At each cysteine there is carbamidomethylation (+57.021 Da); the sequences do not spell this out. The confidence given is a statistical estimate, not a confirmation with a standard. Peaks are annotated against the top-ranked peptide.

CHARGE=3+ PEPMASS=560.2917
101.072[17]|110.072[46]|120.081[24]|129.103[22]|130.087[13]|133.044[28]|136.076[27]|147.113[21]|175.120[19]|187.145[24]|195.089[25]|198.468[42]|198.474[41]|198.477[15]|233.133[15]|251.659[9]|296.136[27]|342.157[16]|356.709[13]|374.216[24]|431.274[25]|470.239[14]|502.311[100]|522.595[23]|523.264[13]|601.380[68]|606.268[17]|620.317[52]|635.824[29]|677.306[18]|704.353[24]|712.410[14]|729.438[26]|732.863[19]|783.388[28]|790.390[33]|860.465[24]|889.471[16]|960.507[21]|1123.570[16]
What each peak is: y1 +K at 147.113, y3 +QR at 431.274, y4 +A at 502.311, y4^2 at 251.659, y5 +V at 601.380, y6 +Q at 729.438, y7 +C at 889.471, y8 +A at 960.507, y9 +Y at 1123.570, y10^2 +F at 635.824, y11^2 +H at 704.353, y12^2 +G at 732.863, y13^2 +T at 783.388, y13^3 at 522.595, b7 at 790.390, y1-H2O at 129.103, y1-NH3 at 130.087, y6-NH3 at 712.410, y6-NH3^2 at 356.709, a2 at 187.145, int(GH) at 195.089, int(TGH) at 296.136, int(GHF) at 342.157, immonium Q at 101.072, immonium H at 110.072, immonium F at 120.081, immonium C(cam) at 133.044, immonium Y at 136.076
Proposed sequence: ITGHFYACQVAQRK [99%]
Formula: C74H115N23O20S
Calculated mass: 1677.8409 Da
Precursor error: +7.3 ppm
Intensity explained: 72%
Cleavages seen: 12 of 13
Protein match: Insulin-like growth factor 2 mRNA-binding protein 3 (IGF2BP3, O00425)
Species: Homo sapiens

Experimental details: In terms of species, the sample is from Homo sapiens. Experimental condition: strain: HEK293; material: cells; fraction: 14. Digestion enzyme: trypsin. Fragmentation mode: HCD.